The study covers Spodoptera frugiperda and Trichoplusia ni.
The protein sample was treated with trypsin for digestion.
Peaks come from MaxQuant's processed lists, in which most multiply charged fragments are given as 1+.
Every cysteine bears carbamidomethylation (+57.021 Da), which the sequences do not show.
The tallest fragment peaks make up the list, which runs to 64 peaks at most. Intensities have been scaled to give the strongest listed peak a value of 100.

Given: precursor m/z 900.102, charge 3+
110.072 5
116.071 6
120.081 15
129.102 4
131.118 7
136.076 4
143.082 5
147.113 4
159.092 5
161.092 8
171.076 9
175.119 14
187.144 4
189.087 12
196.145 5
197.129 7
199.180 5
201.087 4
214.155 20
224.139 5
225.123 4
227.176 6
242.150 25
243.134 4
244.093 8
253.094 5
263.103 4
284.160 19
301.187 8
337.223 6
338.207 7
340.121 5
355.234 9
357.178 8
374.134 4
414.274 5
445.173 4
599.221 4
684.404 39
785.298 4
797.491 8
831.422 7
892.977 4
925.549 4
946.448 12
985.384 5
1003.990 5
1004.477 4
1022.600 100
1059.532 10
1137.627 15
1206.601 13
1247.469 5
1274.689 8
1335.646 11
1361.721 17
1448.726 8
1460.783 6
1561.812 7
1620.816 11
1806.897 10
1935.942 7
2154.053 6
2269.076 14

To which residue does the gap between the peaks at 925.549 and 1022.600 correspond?
The gap amounts to 97.051; the matching residue is proline (P) at residue mass 97.053.

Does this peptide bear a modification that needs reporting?
Modifications to report: none.

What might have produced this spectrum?
STLQDFAEWCVSHDPGALPGLLER
Confidence in the match: high, 99%

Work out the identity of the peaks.
ion	m/z
immonium H	110.072
immonium F	120.081
immonium W	159.092
a2	161.092
b2-H2O	171.076
y1	175.119
b2	189.087
internal LL-CO	199.180
internal AE	201.087
internal LQ-CO	214.155
internal LE-H2O	225.123
internal LL	227.176
internal LQ	242.150
internal LE	243.134
internal QD	244.093
internal HD	253.094
internal DF	263.103
b3-H2O	284.160
internal LQD	357.178
y6	684.404
y7	797.491
y9	925.549
y18++	1003.990
y10	1022.600
y11	1137.627
y12	1274.689
y13	1361.721
y14	1460.783
y15	1620.816
y16	1806.897
y17	1935.942
y19	2154.053
y20	2269.076

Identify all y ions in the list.
y1, y6, y7, y9, y10, y11, y12, y13, y14, y15, y16, y17, y18, y19 and y20.

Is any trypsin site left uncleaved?
No, none.

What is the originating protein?
Uncharacterized protein LOC118269000 isoform X1 (LOC118269000, A0A9R0D4E8, Spodoptera frugiperda), residues 144 to 167; it is shared, with other genes numbering 1.

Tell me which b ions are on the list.
b2.